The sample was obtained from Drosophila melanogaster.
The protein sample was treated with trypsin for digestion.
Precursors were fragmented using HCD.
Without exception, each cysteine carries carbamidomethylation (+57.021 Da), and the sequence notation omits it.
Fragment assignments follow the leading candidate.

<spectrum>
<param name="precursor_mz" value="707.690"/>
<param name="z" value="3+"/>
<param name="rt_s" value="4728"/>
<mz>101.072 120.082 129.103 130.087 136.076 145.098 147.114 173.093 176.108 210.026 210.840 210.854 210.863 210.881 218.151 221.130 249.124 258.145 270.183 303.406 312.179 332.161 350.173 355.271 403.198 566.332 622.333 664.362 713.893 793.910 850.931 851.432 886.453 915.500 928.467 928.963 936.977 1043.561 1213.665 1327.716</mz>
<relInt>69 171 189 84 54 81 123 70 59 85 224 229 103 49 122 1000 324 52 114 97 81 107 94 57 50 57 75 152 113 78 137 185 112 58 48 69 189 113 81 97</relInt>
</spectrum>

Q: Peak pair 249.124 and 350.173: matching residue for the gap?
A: The residue matching the gap of 101.049 is threonine (T), residue mass 101.048.

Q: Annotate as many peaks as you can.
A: 101.07 = immonium Q, 120.08 = immonium F, 129.10 = y1-H2O, 130.09 = y1-NH3, 145.10 = internal-TA-CO, 147.11 = y1, 173.09 = internal-TA, 218.15 = y2, 221.13 = a2, 249.12 = b2, 332.16 = b3-H2O, 350.17 = b3, 403.20 = b4-H2O, 664.36 = y12^2, 713.89 = y13^2, 793.91 = y14^2, 850.93 = y15^2, 851.43 = y15^2+i, 886.45 = y16^2, 915.50 = y8, 928.47 = y17-NH3^2, 928.96 = y17-NH3^2+i, 936.98 = y17^2, 1043.56 = y9, 1213.67 = y11, 1327.72 = y12

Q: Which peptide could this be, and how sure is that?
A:
- TFTANCVNGIQANRENIAK | 0.99

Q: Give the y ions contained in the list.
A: y1, y2, y8, y9, y11, y12, y13, y14, y15, y16 and y17.

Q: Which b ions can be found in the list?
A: b2 and b3.

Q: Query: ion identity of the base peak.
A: You are looking at a2 at m/z 221.130, which corresponds to the first 2 residues (TF), charge 1+, minus CO.

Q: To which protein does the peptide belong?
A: fumarate hydratase (Fum1, Q8SXM1), residues 414 to 432.